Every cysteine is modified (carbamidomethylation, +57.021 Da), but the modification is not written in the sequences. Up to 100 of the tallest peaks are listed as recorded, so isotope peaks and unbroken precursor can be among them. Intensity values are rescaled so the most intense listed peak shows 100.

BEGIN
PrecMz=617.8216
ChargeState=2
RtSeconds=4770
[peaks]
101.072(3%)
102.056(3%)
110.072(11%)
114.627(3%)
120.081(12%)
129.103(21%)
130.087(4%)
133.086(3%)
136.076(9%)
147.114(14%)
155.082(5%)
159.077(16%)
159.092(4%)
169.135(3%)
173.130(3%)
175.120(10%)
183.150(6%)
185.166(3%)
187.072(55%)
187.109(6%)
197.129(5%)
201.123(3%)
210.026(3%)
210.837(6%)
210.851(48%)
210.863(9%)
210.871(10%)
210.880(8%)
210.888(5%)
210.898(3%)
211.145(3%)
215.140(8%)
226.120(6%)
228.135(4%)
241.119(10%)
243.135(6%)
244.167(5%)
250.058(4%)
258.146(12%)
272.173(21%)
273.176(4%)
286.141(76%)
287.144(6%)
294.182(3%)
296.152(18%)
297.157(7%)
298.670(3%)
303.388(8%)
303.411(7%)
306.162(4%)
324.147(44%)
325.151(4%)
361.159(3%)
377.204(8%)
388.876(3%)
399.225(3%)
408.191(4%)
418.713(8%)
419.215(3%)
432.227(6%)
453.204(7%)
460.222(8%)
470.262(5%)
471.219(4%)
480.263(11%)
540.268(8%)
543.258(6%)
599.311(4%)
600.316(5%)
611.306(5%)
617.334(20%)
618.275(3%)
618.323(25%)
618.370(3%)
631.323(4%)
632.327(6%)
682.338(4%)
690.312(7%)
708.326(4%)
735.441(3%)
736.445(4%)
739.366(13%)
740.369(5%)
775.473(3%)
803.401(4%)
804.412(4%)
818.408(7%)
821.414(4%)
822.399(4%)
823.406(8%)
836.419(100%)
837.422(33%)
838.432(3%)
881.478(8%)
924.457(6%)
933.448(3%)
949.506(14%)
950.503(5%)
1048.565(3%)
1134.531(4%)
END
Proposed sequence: DAVLPGAAYTEK 0.99
Modifications: none; Calculated mass: 1233.6241 Da; Precursor mass error: +3.7 ppm; Explained intensity: 49%; Cleavage: one end was not made by the enzyme; Residues the ladder does not order: D1-A2, T10-E11
Ions assigned: 147.114 -> y1+; 377.204 -> y3+; 540.268 -> y4+; 611.306 -> y5+; 682.338 -> y6+; 739.366 -> y7+; 836.419 -> y8+; 418.713 -> y8++; 949.506 -> y9+; 1048.565 -> y10+; 187.072 -> b2+; 286.141 -> b3+; 399.225 -> b4+; 129.103 -> y1-H2O+; 130.087 -> y1-NH3+; 818.408 -> y8-H2O+; 159.077 -> a2+; 258.146 -> a3+; 155.082 -> internal PG; 183.150 -> internal LP-CO; 211.145 -> internal LP; 226.120 -> internal PGA; 297.157 -> internal PGAA; 460.222 -> internal PGAAY; 102.056 -> immonium E; 136.076 -> immonium Y; 287.144 -> b3+ 13C; 419.215 -> y8++ 13C; 740.369 -> y7+ 13C; 837.422 -> y8+ 13C; 838.432 -> y8+ 13C2; 950.503 -> y9+ 13C

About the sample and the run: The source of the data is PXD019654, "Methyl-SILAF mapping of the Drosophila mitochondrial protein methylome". Source species: Drosophila melanogaster. Enzymatic digestion was performed using trypsin. Fragmented using HCD.